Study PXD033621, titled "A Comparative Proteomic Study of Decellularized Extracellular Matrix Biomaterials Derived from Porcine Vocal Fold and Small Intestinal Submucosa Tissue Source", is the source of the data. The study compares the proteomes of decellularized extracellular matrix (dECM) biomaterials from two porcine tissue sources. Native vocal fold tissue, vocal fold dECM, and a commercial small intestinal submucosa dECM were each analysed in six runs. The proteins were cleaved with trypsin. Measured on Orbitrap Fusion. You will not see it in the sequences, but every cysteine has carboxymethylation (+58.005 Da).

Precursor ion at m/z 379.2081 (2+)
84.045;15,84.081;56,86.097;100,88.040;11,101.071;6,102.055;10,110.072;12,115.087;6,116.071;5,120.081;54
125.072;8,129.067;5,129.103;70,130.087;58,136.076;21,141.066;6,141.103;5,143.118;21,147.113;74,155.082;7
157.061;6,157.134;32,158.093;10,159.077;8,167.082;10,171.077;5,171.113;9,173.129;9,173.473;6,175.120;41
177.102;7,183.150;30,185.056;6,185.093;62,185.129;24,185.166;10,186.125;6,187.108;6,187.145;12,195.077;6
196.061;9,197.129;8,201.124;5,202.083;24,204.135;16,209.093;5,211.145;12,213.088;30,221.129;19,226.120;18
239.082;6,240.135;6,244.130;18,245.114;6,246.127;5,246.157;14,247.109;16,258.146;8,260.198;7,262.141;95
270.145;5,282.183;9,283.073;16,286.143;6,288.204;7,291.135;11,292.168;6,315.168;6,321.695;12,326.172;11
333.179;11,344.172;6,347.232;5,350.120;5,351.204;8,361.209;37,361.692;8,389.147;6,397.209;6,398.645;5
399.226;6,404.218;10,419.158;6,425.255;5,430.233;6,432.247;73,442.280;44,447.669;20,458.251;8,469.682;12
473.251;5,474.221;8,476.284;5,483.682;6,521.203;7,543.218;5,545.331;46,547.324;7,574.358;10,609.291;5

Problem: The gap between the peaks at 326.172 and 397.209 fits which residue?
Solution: For a gap of 71.037, the match is alanine (A), with residue mass 71.037.

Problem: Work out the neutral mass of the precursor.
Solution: Multiplying (m/z − 1.00728) by 2 gives a neutral mass of 756.402 Da.

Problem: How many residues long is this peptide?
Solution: The peptide is 7 residues long.

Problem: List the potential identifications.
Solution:
* DPLAVDK	almost certain

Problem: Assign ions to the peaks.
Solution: y1+ +K (147.11); y2+ +D (262.14); y3+ +V (361.21); y4+ +A (432.25); y5+ +L (545.33); y6++ +P (321.70); b2+ +DP (213.09); b3+ +L (326.17); b4+ +A (397.21); y1-H2O+ (129.10); y1-NH3+ (130.09); y2-H2O+ (244.13); y2-NH3+ (245.11); b2-H2O+ (195.08); a1+ (88.04); a2+ (185.09); internal PLA (282.18); internal AVD (286.14); internal LAVD (399.23); imm. K-NH3 (84.08); imm. L/I (86.10)

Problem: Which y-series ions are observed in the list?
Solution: y1, y2, y3, y4, y5 and y6.

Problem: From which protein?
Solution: Protein S100-A10 (S100A10, P04163), residues 48 to 54.

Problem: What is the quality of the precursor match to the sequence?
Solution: The error is -0.2 ppm, given a calculated m/z of 379.2082.